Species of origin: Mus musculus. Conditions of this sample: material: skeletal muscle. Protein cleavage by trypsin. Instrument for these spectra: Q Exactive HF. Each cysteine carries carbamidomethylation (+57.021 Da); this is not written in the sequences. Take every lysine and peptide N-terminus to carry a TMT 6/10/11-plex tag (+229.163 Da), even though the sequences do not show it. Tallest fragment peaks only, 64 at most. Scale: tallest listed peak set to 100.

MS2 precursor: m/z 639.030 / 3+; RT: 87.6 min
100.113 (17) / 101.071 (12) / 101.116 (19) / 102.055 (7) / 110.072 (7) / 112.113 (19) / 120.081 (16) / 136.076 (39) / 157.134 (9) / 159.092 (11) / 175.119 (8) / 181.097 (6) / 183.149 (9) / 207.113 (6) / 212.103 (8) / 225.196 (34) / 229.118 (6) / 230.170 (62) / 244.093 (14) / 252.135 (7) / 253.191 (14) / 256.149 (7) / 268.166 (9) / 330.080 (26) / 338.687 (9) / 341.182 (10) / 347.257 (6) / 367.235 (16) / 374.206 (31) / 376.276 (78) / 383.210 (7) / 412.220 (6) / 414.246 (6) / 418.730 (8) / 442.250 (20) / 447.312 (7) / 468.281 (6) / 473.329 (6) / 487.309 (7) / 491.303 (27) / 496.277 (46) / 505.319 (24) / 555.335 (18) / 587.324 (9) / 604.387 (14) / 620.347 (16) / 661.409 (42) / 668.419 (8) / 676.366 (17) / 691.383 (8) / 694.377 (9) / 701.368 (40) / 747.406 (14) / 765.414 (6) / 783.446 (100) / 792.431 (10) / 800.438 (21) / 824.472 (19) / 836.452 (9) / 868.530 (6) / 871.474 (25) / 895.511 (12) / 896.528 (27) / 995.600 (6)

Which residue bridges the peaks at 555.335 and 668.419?
The spacing of 113.084 matches leucine or isoleucine (L/I), whose residue mass is 113.084.

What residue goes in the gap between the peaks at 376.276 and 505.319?
The separation is 129.043, consistent with glutamate (E) at residue mass 129.043.

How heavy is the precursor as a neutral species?
1914.068 Da, obtained as 3 × (m/z − 1.00728).

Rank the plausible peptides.
PDLLDLVQTADEK [confident]

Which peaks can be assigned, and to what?
376.276 y1+ | 505.319 y2+ | 620.347 y3+ | 691.383 y4+ | 792.431 y5+ | 442.250 b2+ | 555.335 b3+ | 668.419 b4+ | 783.446 b5+ | 896.528 b6+ | 995.600 b7+ | 487.309 y2-H2O+ | 868.530 a6+ | 101.071 imm. Q | 102.055 imm. E | 230.170 tag ion

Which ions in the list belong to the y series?
y1, y2, y3, y4 and y5.